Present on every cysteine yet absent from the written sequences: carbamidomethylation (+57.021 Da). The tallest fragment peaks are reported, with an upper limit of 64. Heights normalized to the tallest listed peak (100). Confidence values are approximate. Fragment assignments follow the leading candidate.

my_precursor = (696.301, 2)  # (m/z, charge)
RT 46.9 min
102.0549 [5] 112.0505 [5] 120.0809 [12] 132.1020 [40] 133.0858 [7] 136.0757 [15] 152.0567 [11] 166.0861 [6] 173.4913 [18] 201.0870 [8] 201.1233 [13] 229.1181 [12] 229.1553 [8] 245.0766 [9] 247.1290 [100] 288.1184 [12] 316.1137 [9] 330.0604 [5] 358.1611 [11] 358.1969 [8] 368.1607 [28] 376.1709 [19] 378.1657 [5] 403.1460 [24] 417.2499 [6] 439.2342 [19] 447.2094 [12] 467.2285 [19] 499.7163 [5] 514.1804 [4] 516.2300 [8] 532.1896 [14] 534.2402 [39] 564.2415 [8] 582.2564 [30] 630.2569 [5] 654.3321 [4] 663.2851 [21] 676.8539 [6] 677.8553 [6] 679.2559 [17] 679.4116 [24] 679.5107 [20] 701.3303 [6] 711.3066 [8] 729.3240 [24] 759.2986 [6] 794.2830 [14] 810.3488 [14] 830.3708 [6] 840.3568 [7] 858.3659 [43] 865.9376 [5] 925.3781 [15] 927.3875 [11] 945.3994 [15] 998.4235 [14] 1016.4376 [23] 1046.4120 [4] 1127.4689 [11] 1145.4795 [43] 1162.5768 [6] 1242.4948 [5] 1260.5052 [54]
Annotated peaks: 102.0549 [imm(E)] | 120.0809 [imm(F)] | 132.1020 [y1] | 136.0757 [imm(Y)] | 201.0870 [int AE] | 229.1181 [y2-H2O] | 245.0766 [int ED] | 247.1290 [y2] | 288.1184 [int ESA] | 316.1137 [int AED] | 358.1611 [y3-H2O] | 368.1607 [b3] | 376.1709 [y3] | 378.1657 [int YVD] | 403.1460 [int SAED] | 439.2342 [a4] | 447.2094 [y4] | 467.2285 [b4] | 516.2300 [y5-H2O] | 534.2402 [y5] | 564.2415 [b5-H2O] | 582.2564 [b5] | 663.2851 [y6] | 701.3303 [a6] | 729.3240 [b6] | 810.3488 [y7] | 830.3708 [a7] | 840.3568 [b7-H2O] | 858.3659 [b7] | 925.3781 [y8] | 927.3875 [b8-H2O] | 945.3994 [b8] | 998.4235 [b9-H2O] | 1016.4376 [b9] | 1127.4689 [b10-H2O] | 1145.4795 [b10] | 1242.4948 [b11-H2O] | 1260.5052 [b11]
ID: FGYVDFESAEDL
Confidence: confident
Monoisotopic mass: 1390.5929 Da | Share of listed intensity explained: 76% | Bonds covered: 9 of 11 | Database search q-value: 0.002 | Protein: Nucleolin (NCL, P19338) | Location: 349-360 | Organism: Homo sapiens | Specificity: one end was not made by the enzyme | Residues whose order the peaks leave open: F1-Y3

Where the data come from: Source species: Homo sapiens. Sample details: strain: SH-SY5Y; material: conditioned culture medium (secretome); genotype: wild type; medium: serum-free RPMI. The enzyme used for digestion was trypsin. Fragmentation: HCD; instrument: Orbitrap Fusion.